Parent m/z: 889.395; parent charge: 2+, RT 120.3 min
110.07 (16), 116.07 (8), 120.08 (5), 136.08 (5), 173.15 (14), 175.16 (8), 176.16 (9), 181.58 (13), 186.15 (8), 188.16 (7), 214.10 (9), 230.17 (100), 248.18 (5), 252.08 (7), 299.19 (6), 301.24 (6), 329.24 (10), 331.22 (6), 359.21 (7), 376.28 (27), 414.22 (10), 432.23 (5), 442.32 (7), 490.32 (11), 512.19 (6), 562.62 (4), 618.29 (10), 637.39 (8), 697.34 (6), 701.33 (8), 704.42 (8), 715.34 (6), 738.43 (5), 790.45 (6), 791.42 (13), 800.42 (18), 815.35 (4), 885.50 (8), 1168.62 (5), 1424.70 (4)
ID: (tmt)-S(ph)DVS(ph)DFTFNK(tmt), probability 98%
Mods: a TMT 6/10/11-plex tag on the N-terminus, phosphorylation on S1, phosphorylation on S4 and a TMT 6/10/11-plex tag on K10
Intensity explained: 43%
Bonds covered: 6 of 9
From protein: Uncharacterized protein (PF3D7_0609700, C6KSU4)
Residues: 1100-1109
Observed mass: 1776.775 Da
Order not fixed by the main ion series: S1-D2, V3-D5
Fragment matches: imm. F (120.08) | intact tag (230.17) | y(1)+ (376.28) | b(2)-H3PO4+ (414.22) | y(2)+ (490.32) | b(2)+ (512.19) | y(3)+ (637.39) | y(4)+ (738.43) | y(5)+ (885.50) | y(8)-H3PO4+ (1168.62)

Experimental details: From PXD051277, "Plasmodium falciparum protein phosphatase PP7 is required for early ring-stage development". This sample is of Plasmodium falciparum 3D7 origin. The proteins underwent trypsin digestion. Recorded with HCD fragmentation (instrument: Orbitrap Eclipse).